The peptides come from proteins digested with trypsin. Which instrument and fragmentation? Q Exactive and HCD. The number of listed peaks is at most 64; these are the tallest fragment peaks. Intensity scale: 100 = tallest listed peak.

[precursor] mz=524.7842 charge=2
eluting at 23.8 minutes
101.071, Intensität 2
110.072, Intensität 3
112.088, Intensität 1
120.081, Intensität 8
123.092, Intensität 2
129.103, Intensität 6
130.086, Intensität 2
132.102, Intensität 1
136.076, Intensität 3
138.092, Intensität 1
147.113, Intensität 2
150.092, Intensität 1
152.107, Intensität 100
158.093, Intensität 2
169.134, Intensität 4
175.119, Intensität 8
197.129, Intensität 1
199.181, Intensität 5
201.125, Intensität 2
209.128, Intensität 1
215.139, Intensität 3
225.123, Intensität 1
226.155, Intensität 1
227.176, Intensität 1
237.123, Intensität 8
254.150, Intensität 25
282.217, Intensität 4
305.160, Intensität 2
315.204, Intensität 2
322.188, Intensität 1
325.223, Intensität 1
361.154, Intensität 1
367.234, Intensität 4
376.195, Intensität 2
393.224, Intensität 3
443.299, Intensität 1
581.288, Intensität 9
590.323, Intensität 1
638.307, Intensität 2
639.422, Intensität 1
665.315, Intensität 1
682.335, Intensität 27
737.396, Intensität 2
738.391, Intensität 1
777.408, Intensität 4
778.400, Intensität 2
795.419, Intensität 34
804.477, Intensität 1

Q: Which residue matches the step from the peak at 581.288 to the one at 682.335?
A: The gap comes to 101.047. The residue that fits is threonine (T), residue mass 101.048.

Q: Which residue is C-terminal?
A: The residue is arginine (R).

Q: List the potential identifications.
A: GK(cr)LTGMAFR
How sure: 90%

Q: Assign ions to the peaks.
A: [(112.088, "immonium R-NH3"), (120.081, "immonium F"), (158.093, "y1-NH3+"), (175.119, "y1+"), (197.129, "int(LT-H2O)"), (215.139, "int(LT)"), (226.155, "a2+"), (237.123, "b2-NH3+"), (254.150, "b2+"), (305.160, "y2-NH3+"), (322.188, "y2+"), (361.154, "int(TGMA)"), (367.234, "b3+"), (376.195, "y3-NH3+"), (393.224, "y3+"), (581.288, "y5+"), (682.335, "y6+"), (777.408, "y7-H2O+"), (778.400, "y7-NH3+"), (795.419, "y7+")]